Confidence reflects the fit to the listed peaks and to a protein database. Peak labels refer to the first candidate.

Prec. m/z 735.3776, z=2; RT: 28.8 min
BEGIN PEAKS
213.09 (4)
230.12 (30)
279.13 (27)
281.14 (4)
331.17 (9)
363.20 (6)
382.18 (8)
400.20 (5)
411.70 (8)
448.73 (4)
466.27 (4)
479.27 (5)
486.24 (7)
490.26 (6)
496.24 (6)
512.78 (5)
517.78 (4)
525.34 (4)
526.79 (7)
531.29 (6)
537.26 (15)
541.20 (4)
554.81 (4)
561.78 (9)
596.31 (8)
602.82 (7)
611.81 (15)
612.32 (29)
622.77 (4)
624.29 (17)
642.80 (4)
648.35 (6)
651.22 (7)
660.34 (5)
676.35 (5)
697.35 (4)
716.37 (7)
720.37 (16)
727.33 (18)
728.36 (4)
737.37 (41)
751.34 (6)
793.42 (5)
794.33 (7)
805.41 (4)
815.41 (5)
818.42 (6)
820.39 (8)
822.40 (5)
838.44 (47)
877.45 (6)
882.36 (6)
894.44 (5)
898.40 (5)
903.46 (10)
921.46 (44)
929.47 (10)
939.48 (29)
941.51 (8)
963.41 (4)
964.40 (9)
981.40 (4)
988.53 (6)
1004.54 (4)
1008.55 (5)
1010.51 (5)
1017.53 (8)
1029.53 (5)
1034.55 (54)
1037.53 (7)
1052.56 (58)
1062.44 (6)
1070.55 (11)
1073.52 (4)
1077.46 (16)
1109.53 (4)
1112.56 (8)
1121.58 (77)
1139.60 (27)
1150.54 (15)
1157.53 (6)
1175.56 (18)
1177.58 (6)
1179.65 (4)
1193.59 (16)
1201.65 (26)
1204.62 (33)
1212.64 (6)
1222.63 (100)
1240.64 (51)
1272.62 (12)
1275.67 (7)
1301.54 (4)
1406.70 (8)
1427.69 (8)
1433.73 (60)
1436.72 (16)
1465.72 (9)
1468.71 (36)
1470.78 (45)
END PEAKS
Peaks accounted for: 230.12 [y2], 331.17 [y3], 531.29 [y5], 1070.55 [y10], 400.20 [b3], 537.26 [b4], 624.29 [b5], 737.37 [b6], 838.44 [b7], 939.48 [b8], 1052.56 [b9], 526.79 [b9 2+], 1139.60 [b10], 1240.64 [b11], 213.09 [y2-NH3], 382.18 [b3-H2O], 921.46 [b8-H2O], 1034.55 [b9-H2O], 517.78 [b9-H2O 2+], 1121.58 [b10-H2O], 561.78 [b10-NH3 2+], 1222.63 [b11-H2O], 611.81 [b11-H2O 2+], 612.32 [b11-NH3 2+], 660.34 [b12-H2O 2+]
Ranked matches:
- NWVHSITTISTPN, 0.99
PTMs: none
Formula: C65H100N18O21
Monoisotopic mass: 1468.7310 Da
Backbone bonds with an ion: 9 of 12
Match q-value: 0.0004
Observed mass: 1468.741 Da
Order not shown by the fragments: N1-V3, P12-N13

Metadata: Source species: Phytophthora nicotianae. Sample details: material: zoospore flagella membrane fraction; time: zoospore stage; medium: V8 liquid medium, then 2% water agar for 7 days, zoospores released in water; extract: membrane-enriched (Mem-PER), SDS-PAGE gel band in-gel tryptic digest. The enzyme used for digestion was trypsin. Measured on timsTOF Pro.